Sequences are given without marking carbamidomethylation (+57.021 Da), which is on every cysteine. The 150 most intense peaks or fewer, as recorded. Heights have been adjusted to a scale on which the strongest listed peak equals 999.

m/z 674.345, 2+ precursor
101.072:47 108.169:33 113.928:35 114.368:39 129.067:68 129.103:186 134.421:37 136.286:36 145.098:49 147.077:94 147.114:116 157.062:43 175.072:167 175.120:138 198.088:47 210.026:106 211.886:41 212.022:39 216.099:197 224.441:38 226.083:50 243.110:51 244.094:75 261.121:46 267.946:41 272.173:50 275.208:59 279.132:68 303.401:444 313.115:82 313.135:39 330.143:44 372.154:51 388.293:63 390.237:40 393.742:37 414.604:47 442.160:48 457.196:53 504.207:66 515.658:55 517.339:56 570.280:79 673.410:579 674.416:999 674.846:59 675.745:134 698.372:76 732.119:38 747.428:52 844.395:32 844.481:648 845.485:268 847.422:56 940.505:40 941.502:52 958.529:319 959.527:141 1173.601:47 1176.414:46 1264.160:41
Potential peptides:
- SSSQNPTEELKK (confidence 0.99)
Formula: C55H94N16O23
Share of listed intensity explained: 45%
Bonds covered: 8 of 11
Source protein: Coenzyme Q8 (Coq8, Q9VYI6)
Position in protein: 56-67
Species: Drosophila melanogaster
Neutral mass: 1346.675 Da
Explained peaks:
  147.114 y1
  275.208 y2
  388.293 y3
  517.339 y4
  747.428 y6
  844.481 y7
  958.529 y8
  175.072 b2
  504.207 b5
  129.103 y1-H2O
  941.502 y8-NH3
  157.062 b2-H2O
  244.094 b3-H2O
  372.154 b4-H2O
  147.077 a2
  198.088 int SQ-H2O
  216.099 int SQ
  243.110 int QN
  330.143 int SQN
  457.196 int PTEE
  570.280 int PTEEL
  698.372 int PTEELK
  101.072 imm(Q)
  845.485 y7 iso1
  959.527 y8 iso1

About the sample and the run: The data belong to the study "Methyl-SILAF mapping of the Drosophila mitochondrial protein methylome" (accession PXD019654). The sample comes from Drosophila melanogaster. Proteolysis was carried out with trypsin. The fragments were produced by HCD.